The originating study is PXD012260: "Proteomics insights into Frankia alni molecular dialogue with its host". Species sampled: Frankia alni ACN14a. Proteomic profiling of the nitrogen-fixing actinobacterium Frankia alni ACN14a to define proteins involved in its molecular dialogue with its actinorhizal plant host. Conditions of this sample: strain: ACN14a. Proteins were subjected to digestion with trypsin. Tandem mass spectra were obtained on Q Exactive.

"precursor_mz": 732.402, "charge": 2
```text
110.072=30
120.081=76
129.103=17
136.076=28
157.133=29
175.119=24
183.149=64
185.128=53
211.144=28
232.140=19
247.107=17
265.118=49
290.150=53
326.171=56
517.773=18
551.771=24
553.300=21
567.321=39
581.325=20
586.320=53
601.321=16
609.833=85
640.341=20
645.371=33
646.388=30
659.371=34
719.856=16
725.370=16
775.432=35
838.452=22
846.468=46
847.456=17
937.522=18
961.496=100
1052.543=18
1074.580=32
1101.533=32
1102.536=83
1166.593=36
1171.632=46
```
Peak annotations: y7 (725.37) | y8 (838.45) | y9 (937.52) | y10 (1052.54) | y11 (1166.59) | y12^2 (640.34) | b2 (185.13) | b10^2 (581.33) | b11^2 (609.83) | b12^2 (659.37) | y10-H2O^2 (517.77) | b11-NH3^2 (601.32) | a2 (157.13) | imm H (110.07)
Ranking:
#1 LALNDVLREHGVAG (confidence 0.99)
Mods: none | Chemical formula: C63H106N20O20 | Explained intensity: 29%